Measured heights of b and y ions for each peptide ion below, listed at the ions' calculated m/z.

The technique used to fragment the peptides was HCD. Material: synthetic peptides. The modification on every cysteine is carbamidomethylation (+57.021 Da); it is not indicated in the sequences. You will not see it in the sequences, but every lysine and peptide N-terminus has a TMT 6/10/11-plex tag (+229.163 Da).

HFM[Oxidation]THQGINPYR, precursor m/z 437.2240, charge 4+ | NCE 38
[175.119 0.51] [y_1]
[184.118 0.12] [b_1++]
[218.121 0.30] [y_3++]
[257.652 0.07] [b_2++]
[300.485 0.05] [b_5+++]
[331.170 0.09] [b_3++]
[338.182 0.38] [y_2]
[343.171 0.19] [b_6+++]
[362.178 0.21] [b_7+++]
[367.229 0.48] [b_1]
[381.694 0.04] [b_4++]
[435.235 1.00] [y_3]
[450.223 0.29] [b_5++]
[492.754 0.01] [y_8++]
[514.253 0.14] [b_6++]
[514.298 0.05] [b_2]
[542.763 0.27] [b_7++]
[549.278 0.35] [y_4]
[599.305 0.01] [b_8++]
[661.333 0.09] [b_3]
[662.362 0.05] [y_5]
[719.383 0.08] [y_6]
[762.381 0.12] [b_4]
[847.442 0.01] [y_7]
[899.440 0.03] [b_5]

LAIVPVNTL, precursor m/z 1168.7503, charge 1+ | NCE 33
[343.254 0.14] [b_1]
[347.193 0.02] [y_3]
[414.291 0.45] [b_2]
[527.375 1.00] [b_3]
[543.314 0.11] [y_5]
[626.444 0.92] [b_4]
[642.382 0.03] [y_6]
[723.497 0.02] [b_5]
[822.565 0.04] [b_6]
[936.608 0.02] [b_7]
[1037.656 0.01] [b_8]

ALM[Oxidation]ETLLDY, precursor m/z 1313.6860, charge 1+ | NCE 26
[301.207 0.08] [b_1]
[414.291 0.17] [b_2]
[561.327 0.11] [b_3]
[690.369 0.22] [b_4]
[791.417 0.32] [b_5]
[900.402 0.01] [y_7]
[904.501 0.64] [b_6]
[1013.486 0.02] [y_8]
[1017.585 0.78] [b_7]
[1132.612 1.00] [b_8]

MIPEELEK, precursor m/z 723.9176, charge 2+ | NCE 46
[361.211 1.00] [b_1]
[376.276 0.22] [y_1]
[474.295 0.19] [b_2]
[505.318 0.09] [y_2]
[618.402 0.08] [y_3]
[700.390 0.03] [b_4]
[747.445 0.05] [y_4]
[829.433 0.03] [b_5]
[876.488 0.02] [y_5]
[973.540 0.09] [y_6]

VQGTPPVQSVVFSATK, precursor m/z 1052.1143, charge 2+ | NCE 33
[329.239 0.37] [b_1]
[376.276 0.18] [y_1]
[457.297 0.26] [b_2]
[477.323 0.14] [y_2]
[514.319 0.21] [b_3]
[548.361 0.18] [y_3]
[615.366 1.00] [b_4]
[635.393 0.22] [y_4]
[744.935 0.84] [y_12++]
[782.461 0.30] [y_5]
[881.529 0.21] [y_6]
[908.540 0.13] [b_7]
[980.598 0.09] [y_7]
[1067.630 0.14] [y_8]
[1195.688 0.10] [y_9]
[1222.699 0.10] [b_10]
[1321.768 0.09] [b_11]
[1391.810 0.11] [y_11]
[1488.862 0.63] [y_12]
[1555.868 0.06] [b_13]
[1646.932 0.07] [y_14]

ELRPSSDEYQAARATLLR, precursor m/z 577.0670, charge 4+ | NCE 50
[175.119 1.00] [y_1]
[288.203 0.09] [y_2]
[314.703 0.11] [b_3++]
[359.213 0.75] [b_1]
[363.229 0.02] [b_4++]
[365.240 0.05] [y_6++]
[400.759 0.01] [y_7++]
[401.287 0.07] [y_3]
[406.745 0.02] [b_5++]
[436.277 0.08] [y_8++]
[450.261 0.04] [b_6++]
[472.297 0.34] [b_2]
[500.307 0.03] [y_9++]
[502.335 0.12] [y_4]
[507.775 0.94] [b_7++]
[572.296 0.39] [b_8++]
[573.372 0.23] [y_5]
[578.299 0.03] [b_13+++]
[581.838 0.05] [y_10++]
[628.398 0.03] [b_3]
[646.359 0.07] [y_11++]
[653.827 0.11] [b_9++]
[703.873 0.09] [y_12++]
[717.857 0.12] [b_10++]
[747.389 0.01] [y_13++]
[753.375 0.05] [b_11++]
[788.894 0.03] [b_12++]
[790.905 0.03] [y_14++]
[839.431 0.05] [y_15++]
[917.482 0.02] [y_16++]
[1014.542 0.08] [b_7]
[1143.584 0.05] [b_8]
[1306.648 0.01] [b_9]

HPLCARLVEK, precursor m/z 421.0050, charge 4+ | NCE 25
[184.118 0.08] [b_1++]
[232.645 0.03] [b_2++]
[289.187 0.03] [b_3++]
[322.183 0.02] [b_6+++]
[367.229 0.56] [b_1]
[376.276 0.05] [y_1]
[392.901 0.01] [b_8+++]
[437.290 0.01] [y_5++]
[438.930 0.54] [y_9+++]
[464.282 0.02] [b_2]
[472.808 0.11] [y_6++]
[505.318 0.07] [y_2]
[552.823 1.00] [y_7++]
[577.366 0.01] [b_3]
[604.387 0.02] [y_3]
[609.366 0.35] [y_8++]
[657.892 0.14] [y_9++]
[717.471 0.02] [y_4]

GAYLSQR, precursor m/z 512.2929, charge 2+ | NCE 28
[175.119 1.00] [y_1]
[287.192 0.10] [b_1]
[303.178 0.12] [y_2]
[358.229 0.20] [b_2]
[390.210 0.09] [y_3]
[521.292 0.60] [b_3]
[634.376 0.90] [b_4]
[666.357 0.10] [y_5]
[721.408 0.61] [b_5]
[737.394 0.14] [y_6]
[849.467 0.47] [b_6]

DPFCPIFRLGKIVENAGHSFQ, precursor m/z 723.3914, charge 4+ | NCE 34
[147.076 0.22] [y_1]
[294.145 0.12] [y_2]
[345.197 0.19] [b_1]
[381.177 0.02] [y_3]
[442.250 0.03] [b_2]
[518.236 0.03] [y_4]
[589.318 0.05] [b_3]
[597.344 0.01] [b_11+++]
[631.831 0.02] [b_8++]
[635.039 0.01] [b_12+++]
[668.062 0.05] [b_13+++]
[711.076 0.06] [b_14+++]
[749.090 0.18] [b_15+++]
[772.769 0.20] [b_16+++]
[791.777 1.00] [b_17+++]
[837.463 0.18] [b_18+++]
[849.456 0.03] [y_20+++]
[866.474 0.10] [b_19+++]
[952.055 0.02] [b_12++]
[1071.605 0.02] [y_17++]
[1187.161 0.03] [b_17++]

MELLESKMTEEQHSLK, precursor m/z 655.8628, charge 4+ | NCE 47
[357.229 0.06] [y_4++]
[361.211 0.27] [b_1]
[376.276 1.00] [y_1]
[489.360 0.51] [y_2]
[490.253 0.63] [b_2]
[576.392 0.75] [y_3]
[603.337 0.52] [b_3]
[645.381 0.24] [b_7++]
[710.901 0.09] [b_8++]
[713.451 0.09] [y_4]
[716.421 0.22] [b_4]
[761.425 0.07] [b_9++]
[825.946 0.09] [b_10++]
[841.509 0.01] [y_5]
[845.464 0.16] [b_5]
[890.467 0.05] [b_11++]
[932.496 0.07] [b_6]

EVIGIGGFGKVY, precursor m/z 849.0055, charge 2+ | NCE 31
[359.213 0.56] [b_1]
[458.281 0.77] [b_2]
[571.365 0.69] [b_3]
[628.387 0.56] [b_4]
[638.407 0.07] [y_3]
[695.429 0.28] [y_4]
[708.934 0.88] [b_10++]
[741.471 0.58] [b_5]
[758.469 0.90] [b_11++]
[798.492 0.14] [b_6]
[842.497 0.16] [y_5]
[855.514 0.13] [b_7]
[899.519 0.25] [y_6]
[956.540 1.00] [y_7]
[1002.582 0.14] [b_8]
[1059.604 0.10] [b_9]
[1069.624 0.23] [y_8]
[1126.646 0.95] [y_9]
[1239.730 0.55] [y_10]
[1338.798 0.31] [y_11]

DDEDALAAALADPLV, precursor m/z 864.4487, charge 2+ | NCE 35
[231.170 0.25] [y_2]
[328.223 1.00] [y_3]
[345.197 0.11] [b_1]
[443.250 0.11] [y_4]
[460.224 0.16] [b_2]
[589.267 0.08] [b_3]
[704.294 0.55] [b_4]
[775.331 0.99] [b_5]
[888.415 0.96] [b_6]
[959.452 0.72] [b_7]
[1030.489 0.58] [b_8]
[1101.526 0.83] [b_9]
[1214.610 0.24] [b_10]
[1285.647 0.11] [b_11]
[1400.674 0.33] [b_12]

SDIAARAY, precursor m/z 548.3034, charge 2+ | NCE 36
[182.081 0.32] [y_1]
[253.118 0.15] [y_2]
[317.202 0.10] [b_1]
[409.219 0.05] [y_3]
[422.248 0.58] [b_6++]
[432.229 1.00] [b_2]
[457.766 0.12] [b_7++]
[480.257 0.05] [y_4]
[545.313 0.54] [b_3]
[551.294 0.12] [y_5]
[616.350 0.91] [b_4]
[664.378 0.93] [y_6]
[687.387 0.51] [b_5]
[779.405 0.22] [y_7]